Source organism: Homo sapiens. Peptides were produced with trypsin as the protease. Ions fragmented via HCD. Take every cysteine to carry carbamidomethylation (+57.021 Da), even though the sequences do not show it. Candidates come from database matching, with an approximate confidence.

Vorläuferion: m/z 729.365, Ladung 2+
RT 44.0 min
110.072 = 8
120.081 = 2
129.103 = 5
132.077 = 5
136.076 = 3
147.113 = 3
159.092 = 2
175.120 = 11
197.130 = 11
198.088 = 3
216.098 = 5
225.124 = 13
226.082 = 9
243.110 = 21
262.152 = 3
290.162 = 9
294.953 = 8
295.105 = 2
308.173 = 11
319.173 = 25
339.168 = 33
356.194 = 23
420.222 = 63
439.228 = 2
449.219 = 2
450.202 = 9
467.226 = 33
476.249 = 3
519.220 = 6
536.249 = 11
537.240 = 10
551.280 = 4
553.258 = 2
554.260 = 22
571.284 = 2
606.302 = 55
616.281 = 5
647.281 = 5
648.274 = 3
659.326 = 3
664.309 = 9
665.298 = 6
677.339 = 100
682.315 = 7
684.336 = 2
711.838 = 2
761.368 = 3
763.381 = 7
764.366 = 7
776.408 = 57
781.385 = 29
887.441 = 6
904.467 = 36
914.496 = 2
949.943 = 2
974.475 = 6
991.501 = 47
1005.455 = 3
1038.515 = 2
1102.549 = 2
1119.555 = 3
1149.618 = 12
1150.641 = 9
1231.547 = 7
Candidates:
- [Gln->pyro-Glu]-QLNQSQVAWTGSR (0.99)
Explained intensity: 81%; Bonds covered: 11 of 12; Protein: Aryl hydrocarbon receptor nuclear translocator 2 (ARNT2, Q9HBZ2)
Marked peaks: 175.120 (y1+), 262.152 (y2+), 319.173 (y3+), 420.222 (y4+), 606.302 (y5+), 677.339 (y6+), 776.408 (y7+), 904.467 (y8+), 991.501 (y9+), 1119.555 (y10+), 225.124 (b2+), 339.168 (b3+), 467.226 (b4+), 554.260 (b5+), 682.315 (b6+), 781.385 (b7+), 659.326 (y6-H2O+), 887.441 (y8-NH3+), 974.475 (y9-NH3+), 551.280 (y10-H2O++), 449.219 (b4-H2O+), 450.202 (b4-NH3+), 536.249 (b5-H2O+), 664.309 (b6-H2O+), 763.381 (b7-H2O+), 764.366 (b7-NH3+), 197.130 (a2+), 439.228 (a4+), 198.088 (int(QS-H2O)), 216.098 (int(QS)), 243.110 (int(NQ)), 356.194 (int(LNQ)), 159.092 (immonium W)